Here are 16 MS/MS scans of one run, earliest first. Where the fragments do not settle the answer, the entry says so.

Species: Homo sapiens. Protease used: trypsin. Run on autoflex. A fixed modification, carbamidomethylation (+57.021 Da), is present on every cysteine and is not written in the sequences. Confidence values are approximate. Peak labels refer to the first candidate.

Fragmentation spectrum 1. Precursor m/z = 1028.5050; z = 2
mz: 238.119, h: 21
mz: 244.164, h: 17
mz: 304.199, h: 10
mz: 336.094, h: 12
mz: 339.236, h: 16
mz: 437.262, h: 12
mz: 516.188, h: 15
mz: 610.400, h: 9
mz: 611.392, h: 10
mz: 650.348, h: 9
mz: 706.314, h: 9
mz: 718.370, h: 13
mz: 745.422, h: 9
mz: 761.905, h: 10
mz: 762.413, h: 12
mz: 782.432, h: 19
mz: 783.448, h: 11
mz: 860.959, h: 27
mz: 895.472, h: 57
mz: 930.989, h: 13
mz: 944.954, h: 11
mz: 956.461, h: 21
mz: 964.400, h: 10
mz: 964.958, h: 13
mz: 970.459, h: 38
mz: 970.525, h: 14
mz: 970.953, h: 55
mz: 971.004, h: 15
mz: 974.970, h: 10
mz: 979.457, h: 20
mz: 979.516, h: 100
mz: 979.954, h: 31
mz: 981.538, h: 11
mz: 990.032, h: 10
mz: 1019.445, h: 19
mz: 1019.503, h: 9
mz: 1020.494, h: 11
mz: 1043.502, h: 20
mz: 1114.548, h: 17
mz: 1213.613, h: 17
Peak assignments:
718.370  y6+
956.461  y8+
1043.502  y9+
1114.548  y10+
1213.613  y11+
761.905  y14++
860.959  y16++
336.094  b3+
895.472  y17-H3PO4++
930.989  y18-H3PO4++
970.953  y18-H2O++
238.119  b3-H3PO4+
516.188  b5-H2O+
745.422  b8-H3PO4+
979.516  p-H3PO4++
1019.503  p-H2O++
762.413  y14++ isotope
Suggested sequence: PAS[+79.9663]PTPVIVASHTANKEEK [99%]
Molecular formula: C86H143N24O32P
Precursor mass error: -4.1 ppm
Bonds covered: 7 of 18
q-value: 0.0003
From protein: Coatomer subunit beta' (COPB2, P35606)
Location: 857-875
Stretches of unproven order: P1-S3, P4-T5, P6-I8, H12-T13, A14-K19

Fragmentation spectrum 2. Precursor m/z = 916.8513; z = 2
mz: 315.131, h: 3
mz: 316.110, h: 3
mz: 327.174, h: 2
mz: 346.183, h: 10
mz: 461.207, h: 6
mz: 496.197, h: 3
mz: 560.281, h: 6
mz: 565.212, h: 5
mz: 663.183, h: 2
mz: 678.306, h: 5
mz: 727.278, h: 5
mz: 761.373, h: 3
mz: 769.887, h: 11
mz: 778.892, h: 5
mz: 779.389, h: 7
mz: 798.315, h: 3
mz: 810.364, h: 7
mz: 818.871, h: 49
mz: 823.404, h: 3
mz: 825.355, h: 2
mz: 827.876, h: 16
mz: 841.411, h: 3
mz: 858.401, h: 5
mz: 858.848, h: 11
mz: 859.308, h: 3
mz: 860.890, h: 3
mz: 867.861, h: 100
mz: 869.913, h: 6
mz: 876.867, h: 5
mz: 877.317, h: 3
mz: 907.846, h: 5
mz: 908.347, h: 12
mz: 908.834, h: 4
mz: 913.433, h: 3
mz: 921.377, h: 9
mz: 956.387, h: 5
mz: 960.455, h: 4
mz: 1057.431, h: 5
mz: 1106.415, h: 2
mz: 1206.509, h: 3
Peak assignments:
346.183  y3+
461.207  y4+
560.281  y5+
727.278  y6+
798.315  y7+
956.387  y9+
1057.431  y10+
496.197  b4+
663.183  b5+
877.317  b7+
1106.415  b10+
858.401  y9-H3PO4+
327.174  b3-H3PO4+
565.212  b5-H3PO4+
678.306  b6-H3PO4+
859.308  b7-H2O+
867.861  p-H3PO4++
907.846  p-H2O++
908.347  p-NH3++
Suggested sequence: S[+79.9663]RTAS[+79.9663]LTSAAS[+79.9663]VDGNR [25%]; alternatively SRT[+79.9663]AS[+79.9663]LTSAAS[+79.9663]VDGNR [15%]; alternatively something unlisted [60%]
Same sequence; the site is what is uncertain.

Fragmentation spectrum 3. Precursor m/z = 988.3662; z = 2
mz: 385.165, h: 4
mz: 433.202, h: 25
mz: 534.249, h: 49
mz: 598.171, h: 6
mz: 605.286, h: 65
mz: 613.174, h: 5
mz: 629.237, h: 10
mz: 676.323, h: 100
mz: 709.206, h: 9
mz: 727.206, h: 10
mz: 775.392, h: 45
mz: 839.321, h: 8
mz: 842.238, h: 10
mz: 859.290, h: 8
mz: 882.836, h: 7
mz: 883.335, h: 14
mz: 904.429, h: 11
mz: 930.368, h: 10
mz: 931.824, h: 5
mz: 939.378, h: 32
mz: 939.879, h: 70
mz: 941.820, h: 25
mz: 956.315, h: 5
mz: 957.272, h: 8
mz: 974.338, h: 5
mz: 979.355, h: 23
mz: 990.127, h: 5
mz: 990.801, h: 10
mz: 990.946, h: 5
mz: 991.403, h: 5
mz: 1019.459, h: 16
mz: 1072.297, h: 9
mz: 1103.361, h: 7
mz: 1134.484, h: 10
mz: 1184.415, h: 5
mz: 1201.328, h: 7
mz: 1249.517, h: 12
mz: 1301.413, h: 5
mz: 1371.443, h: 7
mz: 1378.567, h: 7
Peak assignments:
433.202  y3+
534.249  y4+
605.286  y5+
676.323  y6+
775.392  y7+
904.429  y8+
1019.459  y9+
1134.484  y10+
1249.517  y11+
1378.567  y12+
931.824  y16++
598.171  b5+
727.206  b6+
842.238  b7+
957.272  b8+
1072.297  b9+
1201.328  b10+
1371.443  b12+
839.321  y15-H3PO4++
882.836  y16-H3PO4++
385.165  b4-H3PO4+
629.237  b6-H3PO4+
709.206  b6-H2O+
859.290  b8-H3PO4+
1103.361  b10-H3PO4+
939.378  p-H3PO4++
979.355  p-H2O++
883.335  y16-H3PO4++ isotope
939.879  p-H3PO4++ isotope
Suggested sequence: LSDS[+79.9663]DEDDDEVAATEER [80%]; alternatively LS[+79.9663]DSDEDDDEVAATEER [20%]
Same sequence; the site is what is uncertain.
From protein: RAB11-binding protein RELCH (RELCH, Q9P260)
Location: 19-35

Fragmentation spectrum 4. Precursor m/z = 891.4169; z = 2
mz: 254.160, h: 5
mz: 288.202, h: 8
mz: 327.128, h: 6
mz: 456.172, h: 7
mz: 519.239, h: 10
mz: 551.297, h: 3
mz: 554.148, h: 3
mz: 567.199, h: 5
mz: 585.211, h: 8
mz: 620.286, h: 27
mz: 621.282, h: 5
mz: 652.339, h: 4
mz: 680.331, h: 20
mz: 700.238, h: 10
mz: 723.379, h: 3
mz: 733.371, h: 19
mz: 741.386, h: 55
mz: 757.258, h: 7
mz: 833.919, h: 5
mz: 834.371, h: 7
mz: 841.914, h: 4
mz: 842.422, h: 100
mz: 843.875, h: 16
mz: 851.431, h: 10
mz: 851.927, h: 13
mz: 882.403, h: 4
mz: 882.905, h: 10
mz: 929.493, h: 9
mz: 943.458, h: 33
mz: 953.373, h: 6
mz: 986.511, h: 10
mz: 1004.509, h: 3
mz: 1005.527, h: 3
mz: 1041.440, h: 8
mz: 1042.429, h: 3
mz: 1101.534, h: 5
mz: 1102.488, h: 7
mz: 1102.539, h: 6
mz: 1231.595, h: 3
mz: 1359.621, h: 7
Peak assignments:
288.202  y2+
741.386  y7+
1102.488  y10+
254.160  b2+
551.297  b5+
680.331  b6+
1041.440  b9+
723.379  y7-H2O+
1004.509  y10-H3PO4+
834.371  y15-NH3++
943.458  b9-H3PO4+
652.339  a6+
842.422  p-H3PO4++
882.403  p-H2O++
882.905  p-NH3++
621.282  internal-PEAEPP
Suggested sequence: PRPEAEPPS[+79.9663]PPSGDLR [80%]; alternatively something unlisted [20%]

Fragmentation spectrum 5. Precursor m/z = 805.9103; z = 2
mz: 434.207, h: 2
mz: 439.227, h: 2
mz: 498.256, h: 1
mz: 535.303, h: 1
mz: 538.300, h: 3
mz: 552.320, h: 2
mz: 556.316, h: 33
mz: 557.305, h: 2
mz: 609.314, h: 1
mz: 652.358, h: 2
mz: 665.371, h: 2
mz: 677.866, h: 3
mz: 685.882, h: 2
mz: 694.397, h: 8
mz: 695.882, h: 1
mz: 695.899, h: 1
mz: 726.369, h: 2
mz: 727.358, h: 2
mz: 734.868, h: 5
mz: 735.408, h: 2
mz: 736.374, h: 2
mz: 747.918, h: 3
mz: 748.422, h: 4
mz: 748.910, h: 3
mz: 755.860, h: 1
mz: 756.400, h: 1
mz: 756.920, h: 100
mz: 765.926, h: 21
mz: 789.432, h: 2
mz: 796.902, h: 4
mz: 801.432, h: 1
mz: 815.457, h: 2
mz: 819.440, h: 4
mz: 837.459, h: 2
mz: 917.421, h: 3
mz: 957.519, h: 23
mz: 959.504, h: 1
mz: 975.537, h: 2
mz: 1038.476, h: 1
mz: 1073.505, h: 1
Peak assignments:
556.316  y5+
917.421  y8+
1073.505  y9+
734.868  y13++
439.227  b5+
538.300  b6+
694.397  b7+
819.440  y8-H3PO4+
975.537  y9-H3PO4+
685.882  y13-H3PO4++
726.369  y13-NH3++
957.519  b10-H3PO4+
1038.476  b10-NH3+
756.920  p-H3PO4++
796.902  p-H2O++
552.320  internal-PAQVR
Suggested sequence: AAPAQVRPPS[+79.9663]PGNIR [85%]; alternatively something unlisted [15%]
Molecular formula: C66H112N23O22P
Precursor mass error: -1.8 ppm
Bonds covered: 5 of 14
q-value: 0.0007
From protein: Ensconsin (MAP7, Q14244)
Location: 356-370
Stretches of unproven order: P3-Q5, P8-S10, P11-R15

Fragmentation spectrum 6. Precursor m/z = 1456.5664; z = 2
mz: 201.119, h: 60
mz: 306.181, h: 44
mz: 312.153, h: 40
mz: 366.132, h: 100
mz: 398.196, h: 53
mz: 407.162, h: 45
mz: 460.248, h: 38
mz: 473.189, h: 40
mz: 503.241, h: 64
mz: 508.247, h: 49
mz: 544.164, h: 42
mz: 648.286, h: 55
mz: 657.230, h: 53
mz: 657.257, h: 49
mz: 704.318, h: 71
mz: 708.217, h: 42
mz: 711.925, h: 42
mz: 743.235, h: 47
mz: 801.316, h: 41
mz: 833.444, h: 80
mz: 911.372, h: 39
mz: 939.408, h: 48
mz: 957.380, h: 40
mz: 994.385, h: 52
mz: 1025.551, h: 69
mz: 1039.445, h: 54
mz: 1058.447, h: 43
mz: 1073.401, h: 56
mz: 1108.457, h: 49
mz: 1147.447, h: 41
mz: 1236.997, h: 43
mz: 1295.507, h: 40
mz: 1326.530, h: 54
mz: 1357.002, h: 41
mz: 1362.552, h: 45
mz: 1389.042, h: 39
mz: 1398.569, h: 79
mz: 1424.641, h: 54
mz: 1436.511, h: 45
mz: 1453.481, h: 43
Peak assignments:
460.248  y4+
704.318  y6+
201.119  b2+
503.241  b5+
398.196  b4-H2O+
Suggested sequence: SISQSSTDSYSSAASYTDS[+79.9663]SDDETSPR isolated at M+1 [25%]; alternatively SISQSSTDSYSSAASYT[+79.9663]DSSDDETSPR isolated at M+1 [5%]; alternatively SISQSSTDSYSSAASYTDSS[+79.9663]DDETSPR isolated at M+1 [5%]; alternatively something unlisted [65%]
Same sequence; the site is what is uncertain.

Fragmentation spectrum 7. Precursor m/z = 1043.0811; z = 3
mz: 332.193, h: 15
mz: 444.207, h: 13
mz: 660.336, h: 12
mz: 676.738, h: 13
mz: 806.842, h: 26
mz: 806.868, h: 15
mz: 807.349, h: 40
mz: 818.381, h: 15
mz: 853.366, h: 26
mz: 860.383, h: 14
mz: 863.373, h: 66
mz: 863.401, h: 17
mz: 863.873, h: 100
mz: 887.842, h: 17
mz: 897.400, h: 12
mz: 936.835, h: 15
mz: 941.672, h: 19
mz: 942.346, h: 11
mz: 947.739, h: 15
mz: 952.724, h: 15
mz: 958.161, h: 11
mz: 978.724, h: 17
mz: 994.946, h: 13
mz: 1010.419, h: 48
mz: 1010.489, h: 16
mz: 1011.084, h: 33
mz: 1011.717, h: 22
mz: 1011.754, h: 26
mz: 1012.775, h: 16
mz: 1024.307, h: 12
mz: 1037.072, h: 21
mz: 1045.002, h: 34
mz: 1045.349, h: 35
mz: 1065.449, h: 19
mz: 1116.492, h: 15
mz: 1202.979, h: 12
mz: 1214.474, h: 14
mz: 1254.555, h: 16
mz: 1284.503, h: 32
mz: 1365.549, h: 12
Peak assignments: nothing assigned
Suggested sequence: not identified

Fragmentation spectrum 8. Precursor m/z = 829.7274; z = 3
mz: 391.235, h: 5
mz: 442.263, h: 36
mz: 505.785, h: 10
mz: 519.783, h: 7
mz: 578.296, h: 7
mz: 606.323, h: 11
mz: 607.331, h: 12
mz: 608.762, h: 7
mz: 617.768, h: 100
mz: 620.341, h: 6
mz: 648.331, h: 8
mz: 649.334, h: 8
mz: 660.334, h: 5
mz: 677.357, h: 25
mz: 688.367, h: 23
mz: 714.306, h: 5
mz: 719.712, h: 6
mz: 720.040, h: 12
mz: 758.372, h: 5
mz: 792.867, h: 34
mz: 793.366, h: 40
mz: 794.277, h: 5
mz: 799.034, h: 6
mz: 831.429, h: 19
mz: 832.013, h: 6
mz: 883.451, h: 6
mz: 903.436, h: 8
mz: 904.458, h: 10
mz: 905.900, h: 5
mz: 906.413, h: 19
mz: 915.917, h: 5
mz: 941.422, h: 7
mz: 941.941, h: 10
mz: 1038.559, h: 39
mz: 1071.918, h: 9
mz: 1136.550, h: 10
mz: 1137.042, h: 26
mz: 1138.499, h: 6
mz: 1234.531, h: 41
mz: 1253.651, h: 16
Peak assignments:
442.263  y4+
883.451  y8+
1234.531  y11+
617.768  y11++
792.867  y15++
905.900  y17++
941.422  y18++
1136.550  y22++
606.323  b6+
677.357  b7+
1253.651  b13+
608.762  y11-H2O++
660.334  b7-NH3+
391.235  internal-PPPV
793.366  y15++ isotope
1137.042  y22++ isotope
Suggested sequence: SQPPPVAPEPGPVPSS[+79.9663]PSQEPPTK [70%]; alternatively SQPPPVAPEPGPVPS[+79.9663]SPSQEPPTK [15%]; alternatively something unlisted [15%]
Same sequence; the site is what is uncertain.
From protein: UBX domain-containing protein 1 (UBXN1, Q04323)
Location: 185-208

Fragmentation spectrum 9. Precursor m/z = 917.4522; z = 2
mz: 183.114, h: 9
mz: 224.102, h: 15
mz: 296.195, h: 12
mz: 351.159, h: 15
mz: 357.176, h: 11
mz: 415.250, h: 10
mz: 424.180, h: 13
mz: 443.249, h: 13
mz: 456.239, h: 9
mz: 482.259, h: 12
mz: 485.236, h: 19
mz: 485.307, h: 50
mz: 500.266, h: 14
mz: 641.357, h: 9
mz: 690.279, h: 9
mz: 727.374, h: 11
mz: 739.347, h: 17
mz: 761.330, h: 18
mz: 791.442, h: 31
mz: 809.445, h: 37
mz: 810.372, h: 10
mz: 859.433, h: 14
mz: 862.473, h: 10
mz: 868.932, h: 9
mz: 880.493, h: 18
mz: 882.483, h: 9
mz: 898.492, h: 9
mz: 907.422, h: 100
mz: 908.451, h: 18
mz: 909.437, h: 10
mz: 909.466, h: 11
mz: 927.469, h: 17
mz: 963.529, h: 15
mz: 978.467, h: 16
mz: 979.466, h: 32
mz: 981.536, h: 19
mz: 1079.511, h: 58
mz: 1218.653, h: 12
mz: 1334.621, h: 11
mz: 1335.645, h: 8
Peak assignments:
485.307  y5+
739.347  y7+
810.372  y8+
907.422  y9+
978.467  y10+
1079.511  y11+
1334.621  y14+
443.249  b4+
500.266  b5+
927.469  b10+
641.357  y7-H3PO4+
809.445  y9-H3PO4+
880.493  y10-H3PO4+
981.536  y11-H3PO4+
183.114  b2-H2O+
296.195  b3-H2O+
482.259  b5-H2O+
909.466  b10-H2O+
415.250  a4+
908.451  p-H2O++
357.176  internal-PSAT
Suggested sequence: VTLEGPSATAPASS[+79.9663]PGLAK [80%]; alternatively VTLEGPSATAPAS[+79.9663]SPGLAK [10%]
Same sequence; the site is what is uncertain.
From protein: Coiled-coil and C2 domain-containing protein 1A (CC2D1A, Q6P1N0)
Location: 226-244

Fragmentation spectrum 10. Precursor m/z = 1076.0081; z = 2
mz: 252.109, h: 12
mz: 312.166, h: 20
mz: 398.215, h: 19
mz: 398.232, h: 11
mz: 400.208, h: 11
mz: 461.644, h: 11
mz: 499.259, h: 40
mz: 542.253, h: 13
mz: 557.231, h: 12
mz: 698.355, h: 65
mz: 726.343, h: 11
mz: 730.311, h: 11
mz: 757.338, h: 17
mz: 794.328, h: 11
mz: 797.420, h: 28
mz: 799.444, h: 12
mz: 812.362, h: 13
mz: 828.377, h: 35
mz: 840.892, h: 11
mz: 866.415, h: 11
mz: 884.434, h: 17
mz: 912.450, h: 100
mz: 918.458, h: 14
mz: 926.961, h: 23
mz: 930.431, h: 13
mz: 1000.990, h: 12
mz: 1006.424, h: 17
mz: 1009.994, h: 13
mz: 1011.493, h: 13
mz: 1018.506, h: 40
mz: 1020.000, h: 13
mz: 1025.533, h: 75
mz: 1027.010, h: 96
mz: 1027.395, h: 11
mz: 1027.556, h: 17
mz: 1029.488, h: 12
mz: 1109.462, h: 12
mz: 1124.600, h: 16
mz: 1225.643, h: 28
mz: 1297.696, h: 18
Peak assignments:
398.215  y4+
499.259  y5+
698.355  y7+
797.420  y8+
912.450  y9+
1025.533  y10+
1124.600  y11+
1225.643  y12+
1027.395  b10+
926.961  y19-H3PO4++
542.253  b6-H3PO4+
757.338  b8-H3PO4+
828.377  b9-H3PO4+
1027.010  p-H3PO4++
252.109  internal-GGH
Suggested sequence: SLSQGS[+79.9663]TNATVLDVAQTGGHK [50%]; alternatively SLS[+79.9663]QGSTNATVLDVAQTGGHK [20%]; alternatively SLSQGST[+79.9663]NATVLDVAQTGGHK [20%]; alternatively S[+79.9663]LSQGSTNATVLDVAQTGGHK [10%]
Same sequence; the site is what is uncertain.
From protein: Rap guanine nucleotide exchange factor 2 (RAPGEF2, Q9Y4G8)
Location: 933-953

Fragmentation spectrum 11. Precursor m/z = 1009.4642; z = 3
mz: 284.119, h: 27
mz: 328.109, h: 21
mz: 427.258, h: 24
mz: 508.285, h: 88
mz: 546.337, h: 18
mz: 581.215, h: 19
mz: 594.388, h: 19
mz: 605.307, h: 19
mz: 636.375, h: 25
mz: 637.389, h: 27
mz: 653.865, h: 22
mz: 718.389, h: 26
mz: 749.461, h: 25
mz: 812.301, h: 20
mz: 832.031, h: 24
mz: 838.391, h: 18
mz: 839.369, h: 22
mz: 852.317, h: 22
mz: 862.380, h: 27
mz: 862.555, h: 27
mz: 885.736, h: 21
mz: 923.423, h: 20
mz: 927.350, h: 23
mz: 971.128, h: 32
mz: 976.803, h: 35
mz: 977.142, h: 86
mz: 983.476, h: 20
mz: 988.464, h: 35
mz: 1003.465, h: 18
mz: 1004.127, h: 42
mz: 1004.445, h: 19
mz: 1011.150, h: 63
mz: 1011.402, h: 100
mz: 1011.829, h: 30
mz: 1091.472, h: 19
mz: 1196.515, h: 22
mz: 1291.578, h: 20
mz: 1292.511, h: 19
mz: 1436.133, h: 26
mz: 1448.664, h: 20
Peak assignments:
508.285  y5+
636.375  y6+
749.461  y7+
862.555  y8+
653.865  y12++
718.389  y13++
812.301  b7+
927.350  b8+
1436.133  b25++
852.317  b14-NH3++
976.803  p-H3PO4+++
1003.465  p-H2O+++
977.142  p-H3PO4+++ isotope
Suggested sequence: GSYM[+15.9949]EVEDNRS[+79.9663]QVETDDLILKPGVVH [60%]; alternatively GS[+79.9663]YM[+15.9949]EVEDNRSQVETDDLILKPGVVH [25%]; alternatively something unlisted [15%]
Same sequence; the site is what is uncertain.
From protein: Aquaporin-4 (AQP4, P55087)
Location: 275-300

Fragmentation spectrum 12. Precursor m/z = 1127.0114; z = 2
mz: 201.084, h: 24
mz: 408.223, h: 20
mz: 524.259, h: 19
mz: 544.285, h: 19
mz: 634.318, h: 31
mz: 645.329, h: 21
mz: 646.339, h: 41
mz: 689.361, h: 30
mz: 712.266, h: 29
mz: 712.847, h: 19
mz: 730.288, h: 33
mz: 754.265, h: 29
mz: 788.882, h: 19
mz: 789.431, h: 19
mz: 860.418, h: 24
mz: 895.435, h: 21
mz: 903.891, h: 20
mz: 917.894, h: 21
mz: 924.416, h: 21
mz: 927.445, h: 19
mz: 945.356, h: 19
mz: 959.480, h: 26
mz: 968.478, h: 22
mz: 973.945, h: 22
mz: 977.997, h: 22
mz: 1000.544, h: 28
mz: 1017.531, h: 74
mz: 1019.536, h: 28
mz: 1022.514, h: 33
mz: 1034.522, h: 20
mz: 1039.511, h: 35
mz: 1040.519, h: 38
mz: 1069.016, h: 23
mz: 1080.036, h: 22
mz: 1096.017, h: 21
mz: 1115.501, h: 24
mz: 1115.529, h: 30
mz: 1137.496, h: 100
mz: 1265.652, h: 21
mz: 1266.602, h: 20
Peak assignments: nothing assigned
Suggested sequence: unassigned

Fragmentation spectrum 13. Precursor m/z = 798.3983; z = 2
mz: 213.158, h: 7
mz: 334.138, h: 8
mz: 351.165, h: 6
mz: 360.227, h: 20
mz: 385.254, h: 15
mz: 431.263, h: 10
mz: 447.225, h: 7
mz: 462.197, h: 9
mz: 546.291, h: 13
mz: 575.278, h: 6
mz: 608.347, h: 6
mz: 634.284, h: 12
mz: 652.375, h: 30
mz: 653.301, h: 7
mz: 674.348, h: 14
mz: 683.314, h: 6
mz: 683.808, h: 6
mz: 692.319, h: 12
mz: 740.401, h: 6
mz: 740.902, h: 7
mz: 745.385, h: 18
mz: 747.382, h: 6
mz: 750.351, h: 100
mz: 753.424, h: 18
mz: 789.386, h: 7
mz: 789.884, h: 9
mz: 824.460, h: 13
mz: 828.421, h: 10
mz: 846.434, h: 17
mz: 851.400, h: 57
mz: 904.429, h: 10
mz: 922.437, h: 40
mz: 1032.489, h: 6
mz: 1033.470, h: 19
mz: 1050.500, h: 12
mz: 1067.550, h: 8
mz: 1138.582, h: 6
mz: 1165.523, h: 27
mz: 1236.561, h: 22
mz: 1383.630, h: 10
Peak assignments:
385.254  y3+
653.301  y5+
750.351  y6+
851.400  y7+
922.437  y8+
1050.500  y9+
1165.523  y10+
1236.561  y11+
1383.630  y12+
692.319  y12++
213.158  b2+
360.227  b3+
431.263  b4+
546.291  b5+
674.348  b6+
745.385  b7+
846.434  b8+
652.375  y6-H3PO4+
753.424  y7-H3PO4+
824.460  y8-H3PO4+
904.429  y8-H2O+
1032.489  y9-H2O+
1033.470  y9-NH3+
1067.550  y10-H3PO4+
1138.582  y11-H3PO4+
683.314  y12-H2O++
683.808  y12-NH3++
828.421  b8-H2O+
789.386  p-H2O++
789.884  p-NH3++
334.138  internal-FAD
447.225  internal-LFAD
462.197  internal-FADQ
Suggested sequence: VLFADQATPTS[+79.9663]PIR [90%]; alternatively VLFADQATPT[+79.9663]SPIR [5%]
Same sequence; the site is what is uncertain.
Molecular formula: C68H111N18O24P
Precursor mass error: +4.0 ppm
Bonds covered: 9 of 13
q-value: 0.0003
From protein: Filamin-A (FLNA, P21333)
Location: 850-863
Stretches of unproven order: V1-L2, T10-S11, P12-R14

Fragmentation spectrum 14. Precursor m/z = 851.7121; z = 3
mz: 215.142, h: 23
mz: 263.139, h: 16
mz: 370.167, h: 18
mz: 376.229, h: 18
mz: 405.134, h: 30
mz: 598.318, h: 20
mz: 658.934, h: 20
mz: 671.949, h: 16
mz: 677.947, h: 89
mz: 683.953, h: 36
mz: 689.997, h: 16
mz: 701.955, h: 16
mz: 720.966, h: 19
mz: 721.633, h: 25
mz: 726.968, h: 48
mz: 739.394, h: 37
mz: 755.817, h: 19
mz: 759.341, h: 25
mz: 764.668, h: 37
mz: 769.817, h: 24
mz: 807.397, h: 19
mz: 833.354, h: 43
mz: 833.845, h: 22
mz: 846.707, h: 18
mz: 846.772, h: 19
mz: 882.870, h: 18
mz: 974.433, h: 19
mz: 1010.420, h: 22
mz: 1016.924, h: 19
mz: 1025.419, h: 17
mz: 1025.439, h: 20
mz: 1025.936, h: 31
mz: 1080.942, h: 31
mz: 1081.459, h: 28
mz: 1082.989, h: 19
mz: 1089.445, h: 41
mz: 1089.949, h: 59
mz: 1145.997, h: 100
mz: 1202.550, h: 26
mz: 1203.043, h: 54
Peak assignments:
263.139  y2+
376.229  y3+
974.433  y18++
833.354  b17++
1010.420  b20++
1089.445  b22++
1145.997  b23++
1202.550  b24++
1080.942  b22-NH3++
1089.949  b22++ isotope
1203.043  b24++ isotope
Suggested sequence: GAPPPGEPGLSHSGS[+79.9663]EQPEQTGLLM [15%]; alternatively GAPPPGEPGLSHS[+79.9663]GSEQPEQTGLLM [10%]; alternatively GAPPPGEPGLS[+79.9663]HSGSEQPEQTGLLM [5%]; alternatively something unlisted [70%]
Same sequence; the site is what is uncertain.

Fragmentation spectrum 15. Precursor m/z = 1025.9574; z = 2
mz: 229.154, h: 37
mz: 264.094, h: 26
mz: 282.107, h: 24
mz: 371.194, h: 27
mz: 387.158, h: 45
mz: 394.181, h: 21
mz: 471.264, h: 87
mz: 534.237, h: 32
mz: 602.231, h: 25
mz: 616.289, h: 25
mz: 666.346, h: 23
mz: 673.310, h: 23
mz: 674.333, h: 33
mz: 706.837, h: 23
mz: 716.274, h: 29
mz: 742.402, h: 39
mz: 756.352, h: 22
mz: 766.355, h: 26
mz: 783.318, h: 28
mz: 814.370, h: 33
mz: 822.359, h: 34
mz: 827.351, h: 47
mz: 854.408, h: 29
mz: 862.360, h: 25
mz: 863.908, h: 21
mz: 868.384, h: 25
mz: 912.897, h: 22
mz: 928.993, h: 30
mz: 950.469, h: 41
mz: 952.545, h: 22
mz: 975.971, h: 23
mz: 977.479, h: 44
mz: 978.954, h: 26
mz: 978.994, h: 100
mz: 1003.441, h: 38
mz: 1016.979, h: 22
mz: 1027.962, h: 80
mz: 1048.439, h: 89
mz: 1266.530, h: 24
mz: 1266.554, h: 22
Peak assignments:
471.264  y5+
822.359  y8+
1048.439  y10+
1266.554  y12+
1003.441  b10+
950.469  y10-H3PO4+
282.107  b3-H2O+
534.237  internal-PASMF
Suggested sequence: DSPVPASMFAPEPSS[+79.9663]PGAAR [40%]; alternatively DSPVPASMFAPEPS[+79.9663]SPGAAR [10%]; alternatively something unlisted [50%]
Same sequence; the site is what is uncertain.

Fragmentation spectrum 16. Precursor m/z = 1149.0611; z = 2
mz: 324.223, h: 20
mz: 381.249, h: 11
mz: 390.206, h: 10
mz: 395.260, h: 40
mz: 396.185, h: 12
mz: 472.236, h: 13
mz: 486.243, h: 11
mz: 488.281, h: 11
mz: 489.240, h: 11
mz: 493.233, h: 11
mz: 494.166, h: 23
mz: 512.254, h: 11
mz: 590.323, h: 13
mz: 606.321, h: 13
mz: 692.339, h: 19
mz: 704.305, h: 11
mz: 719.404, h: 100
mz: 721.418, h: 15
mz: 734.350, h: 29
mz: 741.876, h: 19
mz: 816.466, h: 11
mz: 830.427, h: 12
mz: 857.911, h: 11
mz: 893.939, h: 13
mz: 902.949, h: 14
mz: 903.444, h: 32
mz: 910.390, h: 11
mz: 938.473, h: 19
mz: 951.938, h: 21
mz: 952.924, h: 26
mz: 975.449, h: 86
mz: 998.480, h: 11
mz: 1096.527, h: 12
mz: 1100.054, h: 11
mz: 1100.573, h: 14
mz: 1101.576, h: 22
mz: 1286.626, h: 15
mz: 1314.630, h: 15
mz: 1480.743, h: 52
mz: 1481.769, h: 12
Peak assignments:
975.449  y9+
1286.626  y12+
692.339  y13++
1480.743  y14+
951.938  y18++
324.223  b3+
395.260  b4+
902.949  y18-H3PO4++
938.473  y19-H3PO4++
719.404  b8-H3PO4+
816.466  b9-H3PO4+
1100.054  p-H3PO4++
Suggested sequence: PILAPSGT[+79.9663]PPPTIPPDETFGGR [55%]; alternatively PILAPS[+79.9663]GTPPPTIPPDETFGGR [35%]
Same sequence; the site is what is uncertain.
From protein: Proline-, glutamic acid- and leucine-rich protein 1 (PELP1, Q8IZL8)
Location: 738-759